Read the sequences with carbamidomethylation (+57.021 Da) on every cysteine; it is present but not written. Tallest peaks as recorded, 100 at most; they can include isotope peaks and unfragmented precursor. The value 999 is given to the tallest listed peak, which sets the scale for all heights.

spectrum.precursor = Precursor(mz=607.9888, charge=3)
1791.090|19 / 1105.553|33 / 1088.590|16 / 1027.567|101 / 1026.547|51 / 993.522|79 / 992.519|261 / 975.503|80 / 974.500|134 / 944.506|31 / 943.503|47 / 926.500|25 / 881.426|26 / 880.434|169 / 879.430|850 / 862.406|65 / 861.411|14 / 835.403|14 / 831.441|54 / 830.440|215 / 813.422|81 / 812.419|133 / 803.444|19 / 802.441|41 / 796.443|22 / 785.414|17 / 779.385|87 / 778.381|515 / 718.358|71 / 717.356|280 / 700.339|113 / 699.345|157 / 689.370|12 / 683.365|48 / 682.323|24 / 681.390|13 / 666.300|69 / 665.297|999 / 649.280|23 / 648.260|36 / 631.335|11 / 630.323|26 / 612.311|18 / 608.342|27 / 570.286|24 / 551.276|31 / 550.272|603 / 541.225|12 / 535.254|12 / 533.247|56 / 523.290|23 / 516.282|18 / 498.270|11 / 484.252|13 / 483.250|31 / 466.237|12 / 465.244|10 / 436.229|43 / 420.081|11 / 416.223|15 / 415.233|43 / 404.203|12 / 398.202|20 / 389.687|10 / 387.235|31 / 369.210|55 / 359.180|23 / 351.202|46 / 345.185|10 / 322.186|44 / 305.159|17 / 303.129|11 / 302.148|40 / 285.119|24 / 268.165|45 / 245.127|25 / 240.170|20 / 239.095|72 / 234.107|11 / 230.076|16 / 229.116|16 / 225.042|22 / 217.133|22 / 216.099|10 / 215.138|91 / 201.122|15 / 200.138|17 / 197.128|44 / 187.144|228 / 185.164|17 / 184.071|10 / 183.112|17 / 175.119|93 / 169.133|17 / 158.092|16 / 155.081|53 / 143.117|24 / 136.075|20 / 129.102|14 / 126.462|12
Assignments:
175.12  y1 +R
322.19  y2 +F
436.23  y3 +N
550.27  y4 +N
665.30  y5 +D
778.38  y6 +L
879.43  y7 +T
992.52  y8 +L
245.13  b2 +FP
302.15  b3 +G
415.23  b4 +I
516.28  b5 +T
630.32  b6 +N
717.36  b7 +S
830.44  b8 +L
158.09  y1-17
305.16  y2-17
533.25  y4-17
861.41  y7-18
862.41  y7-17
974.50  y8-18
498.27  b5-18
612.31  b6-18
699.35  b7-18
926.50  b9-17
217.13  a2
387.24  a4
802.44  a8
155.08  internal PG
183.11  internal SL-18
187.14  internal IT-28
197.13  internal IT-18
201.12  internal SL
215.14  internal IT
216.10  internal TN
229.12  internal LD
230.08  internal DN
268.17  internal PGI
285.12  internal TNS-18
303.13  internal TNS
369.21  internal PGIT
570.29  internal PGITNS
551.28  y4 13C
666.30  y5 13C
718.36  b7 13C
779.39  y6 13C
803.44  a8 13C
831.44  b8 13C
880.43  y7 13C
975.50  y8-18 13C
993.52  y8 13C
Peptide candidates:
- FPGITNSLLTLDNNFR, 0.99
Mods: none
Monoisotopic mass: 1820.9421 Da
Precursor error: +1.4 ppm
Matched intensity: 81%
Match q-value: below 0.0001
Measured neutral mass: 1820.945 Da

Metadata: The sample under study is from Sordaria macrospora. Sample details: strain: R19027 (wild type); genotype: wild type; genome: PRJNA391581; material: mycelium; time: 7 days; medium: BMM liquid medium; method: trypsin digestion, pH 8. Enzyme: trypsin.